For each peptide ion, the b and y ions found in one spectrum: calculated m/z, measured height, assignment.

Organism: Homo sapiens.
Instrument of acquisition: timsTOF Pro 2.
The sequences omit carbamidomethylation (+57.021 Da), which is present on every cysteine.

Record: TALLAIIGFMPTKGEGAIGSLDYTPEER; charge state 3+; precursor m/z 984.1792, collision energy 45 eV
286.176;25 b3
304.162;73 y2
399.260;30 b4
470.297;86 b5
530.257;100 y4
583.381;99 b6
631.305;16 y5
696.465;51 b7
772.431;67 b15^2
794.368;52 y6
900.555;30 b9
909.395;54 y7
960.471;61 y18^2
1021.571;49 b21^2
1022.479;34 y8
1099.525;37 y20^2
1109.511;77 y9
1128.036;66 y21^2
1166.532;57 y10
1241.120;28 y23^2
1276.639;32 y24^2
1279.616;13 y11
1333.181;27 y25^2
1407.675;13 y13
1536.718;43 y14
1600.877;43 b16

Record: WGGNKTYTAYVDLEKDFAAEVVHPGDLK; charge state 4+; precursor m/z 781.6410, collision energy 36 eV
244.108;42 b2
260.197;40 y2
333.682;50 y6^2
432.245;49 y4
454.717;51 b8^2
490.235;33 b9^2
497.272;22 y9^2
529.298;100 y5
532.790;10 y10^2
543.267;44 b5
571.767;46 b10^2
644.315;46 b6
666.357;76 y6
678.815;40 b12^2
763.404;23 y14^2
765.425;50 y7
827.925;45 y15^2
863.925;31 b15^2
864.494;9 y8
908.426;37 b8
941.981;42 y17^2
979.463;50 b9
991.515;9 y18^2
993.536;33 y9
994.973;22 b17^2
1030.492;9 b18^2
1064.573;24 y10
1066.010;78 b19^2
1073.047;11 y19^2
1108.565;21 y20^2
1130.531;39 b20^2
1135.611;36 y11
1142.526;11 b10
1159.089;75 y21^2
1180.066;24 b21^2
1229.600;58 b22^2
1241.595;23 b11
1298.129;35 b23^2
1356.622;10 b12
1525.801;50 y14
1598.749;23 b14

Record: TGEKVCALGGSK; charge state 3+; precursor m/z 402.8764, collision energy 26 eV
348.188;100 y4
396.208;46 y8^2
461.272;34 y5
532.309;64 y6
675.313;14 b6
692.340;19 y7
791.408;14 y8

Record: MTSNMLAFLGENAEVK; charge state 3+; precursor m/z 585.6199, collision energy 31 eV
434.170;79 b4
565.211;53 b5
678.295;87 b6
689.346;70 y6
746.368;68 y7
749.332;21 b7
859.452;23 y8
1006.520;45 y9
1009.485;51 b9
1077.557;100 y10

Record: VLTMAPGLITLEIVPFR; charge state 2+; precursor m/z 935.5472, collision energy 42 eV
314.207;21 b3
322.187;30 y2
419.240;43 y3
516.285;40 b5
518.309;44 y4
613.338;31 b6
760.435;20 y6
783.443;41 b8
974.567;100 y8
1087.651;27 y9
1200.735;29 y10
1257.757;33 y11
1354.809;71 y12
1425.846;19 y13

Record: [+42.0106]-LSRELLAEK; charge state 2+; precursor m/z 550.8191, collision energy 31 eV
276.155;3 y2
347.193;15 y3
399.235;13 b3
460.277;7 y4
528.278;100 b4
573.361;15 y5
641.362;36 b5
702.403;12 y6
754.446;26 b6
825.483;42 b7
954.525;26 b8

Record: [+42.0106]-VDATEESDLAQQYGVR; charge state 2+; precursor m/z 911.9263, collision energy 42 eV
331.209;100 y3
494.272;80 y4
622.331;33 y5
750.389;37 y6
821.426;30 y7
934.510;51 y8
1049.537;77 y9
1136.569;63 y10
1265.612;10 y11
1394.655;10 y12
1495.702;11 y13

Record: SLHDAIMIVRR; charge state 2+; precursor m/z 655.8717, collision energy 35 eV
331.220;62 y2
338.182;13 b3
430.288;80 y3
453.209;52 b4
524.246;58 b5
543.373;12 y4
637.330;100 b6
674.413;74 y5
768.371;80 b7
787.497;28 y6
858.534;42 y7
881.455;13 b8
973.561;81 y8
1110.620;32 y9
1136.625;46 b10

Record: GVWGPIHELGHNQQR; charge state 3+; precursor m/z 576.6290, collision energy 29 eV
341.673;51 y5^2
343.176;43 b3
370.183;77 y6^2
400.198;11 b4
426.725;66 y7^2
431.236;59 y3
491.247;32 y8^2
497.251;55 b5
545.279;81 y4
559.776;76 y9^2
592.304;69 b11^2
616.318;81 y10^2
649.325;52 b12^2
664.845;65 y11^2
682.338;58 y5
693.355;100 y12^2
739.359;58 y6
777.384;59 b14^2
786.395;93 y13^2
852.443;53 y7
981.486;22 y8
1118.545;15 y9